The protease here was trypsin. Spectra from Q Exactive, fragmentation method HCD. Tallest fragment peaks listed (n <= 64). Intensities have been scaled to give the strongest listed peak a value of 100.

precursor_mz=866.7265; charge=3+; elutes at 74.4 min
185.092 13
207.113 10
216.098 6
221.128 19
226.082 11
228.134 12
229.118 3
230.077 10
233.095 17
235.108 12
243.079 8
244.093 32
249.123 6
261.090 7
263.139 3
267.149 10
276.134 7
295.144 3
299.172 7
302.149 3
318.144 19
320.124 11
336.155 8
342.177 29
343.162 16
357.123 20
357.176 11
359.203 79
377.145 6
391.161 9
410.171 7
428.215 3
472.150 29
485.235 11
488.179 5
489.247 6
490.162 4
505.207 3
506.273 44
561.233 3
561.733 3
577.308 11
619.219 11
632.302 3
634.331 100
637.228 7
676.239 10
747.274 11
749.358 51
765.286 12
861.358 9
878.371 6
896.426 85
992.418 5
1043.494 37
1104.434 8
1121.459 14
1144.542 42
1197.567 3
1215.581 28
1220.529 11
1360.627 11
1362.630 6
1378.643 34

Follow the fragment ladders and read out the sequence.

For precursor m/z 866.7265 and charge 3+: neutral mass 2597.158 Da.

y series | from C-terminus | start H2O + H+ (19.018):
y(n) 359.203: +340.185 = residues left unassigned
y(n) 506.273: +147.070 = F
y(n) 577.308: +71.035 = A
y(n) 634.331: +57.023 = G
y(n) 749.358: +115.027 = D
y(n) 896.426: +147.068 = F
y(n) 1043.494: +147.068 = F
y(n) 1144.542: +101.048 = T
y(n) 1215.581: +71.039 = A
y(n) 1378.643: +163.062 = Y
Final y -> MH+: 1219.52 = residues left unassigned

Here is the b series, read from the N-terminus and starting from a proton (1.007):
b2 261.090: +260.083 = maybe E + M; order not shown
b4 490.162: +229.072 = maybe D + N; order not shown
b5 637.228: +147.066 = F
b(n) 765.286: +128.058 = maybe Q, or A + G; order not shown
b(n) 878.371: +113.085 = L/I
b(n) 992.418: +114.047 = N
b(n) 1121.459: +129.041 = E
b(n) 1220.529: +99.070 = V

Sequence with mass gaps: [260.083 Da][229.072 Da]F[128.058 Da]LNEVYATFFDGAF[340.185 Da]. Each L may be isoleucine.

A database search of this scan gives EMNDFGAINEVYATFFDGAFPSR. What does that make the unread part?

The gap of 260.083 is EM, calculated 260.083.
The gap of 229.072 is ND, calculated 229.070.
The gap of 128.058 is GA, calculated 128.059.
The gap of 340.185 is PSR, calculated 340.186.
Its calculated mass is 2597.153 Da, and the precursor gives 2597.158.

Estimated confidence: 0.99
Peak identities: 359.203 y3; 506.273 y4; 577.308 y5; 634.331 y6; 749.358 y7; 896.426 y8; 1043.494 y9; 1144.542 y10; 1215.581 y11; 1378.643 y12; 261.090 b2; 490.162 b4; 637.228 b5; 765.286 b7; 878.371 b8; 992.418 b9; 1121.459 b10; 1220.529 b11; 342.177 y3-NH3; 489.247 y4-NH3; 1197.567 y11-H2O; 1360.627 y12-H2O; 243.079 b2-H2O; 357.123 b3-H2O; 472.150 b4-H2O; 619.219 b5-H2O; 676.239 b6-H2O; 747.274 b7-H2O; 1104.434 b10-NH3; 233.095 a2; 185.092 PS internal; 207.113 YA-CO internal; 216.098 NE-CO internal; 221.128 TF-CO internal; 226.082 NE-H2O internal; 228.134 IN internal; 229.118 EV internal; 230.077 ND internal; 235.108 YA internal; 244.093 NE internal; 249.123 TF internal; 263.139 VY internal; 267.149 FF-CO internal; 276.134 FGA internal; 295.144 FF internal; 299.172 AIN internal; 318.144 YAT-H2O internal; 320.124 DFG internal; 336.155 YAT internal; 343.162 NEV internal; 357.176 INE internal; 377.145 NDF internal; 391.161 DFGA internal; 410.171 FFD internal; 428.215 AINE internal